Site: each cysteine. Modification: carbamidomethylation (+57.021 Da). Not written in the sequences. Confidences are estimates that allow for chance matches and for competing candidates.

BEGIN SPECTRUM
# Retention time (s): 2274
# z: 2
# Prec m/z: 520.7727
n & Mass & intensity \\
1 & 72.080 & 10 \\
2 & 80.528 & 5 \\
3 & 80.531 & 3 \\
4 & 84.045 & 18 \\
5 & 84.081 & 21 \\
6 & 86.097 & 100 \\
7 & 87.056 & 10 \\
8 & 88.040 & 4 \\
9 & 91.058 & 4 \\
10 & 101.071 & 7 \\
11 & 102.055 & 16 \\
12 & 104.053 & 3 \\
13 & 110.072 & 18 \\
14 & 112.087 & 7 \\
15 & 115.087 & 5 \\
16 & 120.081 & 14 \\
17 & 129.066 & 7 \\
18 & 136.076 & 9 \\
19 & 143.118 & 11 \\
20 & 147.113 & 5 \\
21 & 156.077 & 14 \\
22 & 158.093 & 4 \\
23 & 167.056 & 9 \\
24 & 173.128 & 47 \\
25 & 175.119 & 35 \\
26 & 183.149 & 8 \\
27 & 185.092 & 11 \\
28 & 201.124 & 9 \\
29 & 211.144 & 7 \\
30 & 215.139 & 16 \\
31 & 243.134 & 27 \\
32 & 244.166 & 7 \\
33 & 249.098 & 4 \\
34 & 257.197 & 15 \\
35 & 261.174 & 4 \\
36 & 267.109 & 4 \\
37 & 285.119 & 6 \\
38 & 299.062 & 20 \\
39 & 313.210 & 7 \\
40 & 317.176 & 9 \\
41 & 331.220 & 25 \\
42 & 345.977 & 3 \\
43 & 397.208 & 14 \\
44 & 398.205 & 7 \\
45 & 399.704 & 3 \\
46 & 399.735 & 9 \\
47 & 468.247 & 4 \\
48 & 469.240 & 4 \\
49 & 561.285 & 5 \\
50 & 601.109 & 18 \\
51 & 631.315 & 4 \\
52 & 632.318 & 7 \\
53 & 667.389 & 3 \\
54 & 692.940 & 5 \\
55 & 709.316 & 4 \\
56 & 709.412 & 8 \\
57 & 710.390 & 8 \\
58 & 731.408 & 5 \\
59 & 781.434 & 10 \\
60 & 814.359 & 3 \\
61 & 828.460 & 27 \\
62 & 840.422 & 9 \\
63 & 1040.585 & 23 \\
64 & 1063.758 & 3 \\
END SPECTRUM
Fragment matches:
84.05: immonium E-H2O
86.10: immonium L/I
87.06: immonium N
102.06: immonium E
110.07: immonium H
156.08: y1+
173.13: a2+
201.12: b2+
267.11: y2-H2O+
285.12: y2+
398.21: y3+
468.25: y9-H2O++
469.24: y4+
840.42: y8+
Candidates, best first:
  SLGSNIAIEH (prob. 99%)
Molecular formula: C44H73N13O16 | Monoisotopic mass: 1039.5298 Da | Matched intensity: 35% | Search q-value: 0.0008 | Residues the ladder does not order: S1-L2, G3-I6

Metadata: The sample is from Schistosoma mansoni. Recorded for this sample: material: esophageal fragment; time: adult, 45 days after mouse infection. Proteolytic enzyme: trypsin.